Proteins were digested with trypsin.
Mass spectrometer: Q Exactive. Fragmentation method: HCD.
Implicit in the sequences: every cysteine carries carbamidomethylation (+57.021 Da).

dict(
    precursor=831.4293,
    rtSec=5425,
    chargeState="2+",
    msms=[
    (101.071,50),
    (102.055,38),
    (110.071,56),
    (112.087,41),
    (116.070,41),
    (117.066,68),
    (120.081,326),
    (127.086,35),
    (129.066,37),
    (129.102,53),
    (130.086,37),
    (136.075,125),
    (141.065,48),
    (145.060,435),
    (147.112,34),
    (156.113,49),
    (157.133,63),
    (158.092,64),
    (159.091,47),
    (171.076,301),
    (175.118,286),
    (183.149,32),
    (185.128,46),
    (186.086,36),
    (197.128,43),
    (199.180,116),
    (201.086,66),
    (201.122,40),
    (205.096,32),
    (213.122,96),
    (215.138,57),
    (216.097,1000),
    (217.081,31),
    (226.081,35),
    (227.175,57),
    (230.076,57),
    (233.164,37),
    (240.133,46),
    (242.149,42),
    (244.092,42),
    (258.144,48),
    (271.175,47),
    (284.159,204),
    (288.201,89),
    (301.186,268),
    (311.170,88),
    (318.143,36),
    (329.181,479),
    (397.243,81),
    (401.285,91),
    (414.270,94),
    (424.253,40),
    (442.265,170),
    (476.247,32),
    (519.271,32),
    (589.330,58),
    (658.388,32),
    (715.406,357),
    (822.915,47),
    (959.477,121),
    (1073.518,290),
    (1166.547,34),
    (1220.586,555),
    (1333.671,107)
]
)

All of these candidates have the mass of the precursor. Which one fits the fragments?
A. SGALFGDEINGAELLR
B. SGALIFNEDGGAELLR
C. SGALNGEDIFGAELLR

B
The matched b and y ions number 9 for A, 14 for B and 8 for C.

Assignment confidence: near certain, 99%
Fragment annotation: internal-GA-CO 101.071; imm. E 102.055; imm. R-NH3 112.087; a(2) 117.066; imm. F 120.081; internal-GA 129.066; b(2) 145.060; internal-AL-CO 157.133; y(1)-NH3 158.092; y(1) 175.118; internal-AL 185.128; internal-GGA 186.086; internal-LI-CO 199.180; internal-AE 201.086; b(3) 216.097; internal-NE-H2O 226.081; internal-LI 227.175; internal-DGG 230.076; internal-GAL 242.149; internal-NE 244.092; y(2)-NH3 271.175; y(2) 288.201; a(4) 301.186; b(4)-H2O 311.170; b(4) 329.181; y(3) 401.285; a(5) 414.270; b(5)-H2O 424.253; b(5) 442.265; b(6) 589.330; y(6) 658.388; y(7) 715.406; prec-NH3(2+) 822.915; y(9) 959.477; y(10) 1073.518; y(11) 1220.586; y(12) 1333.671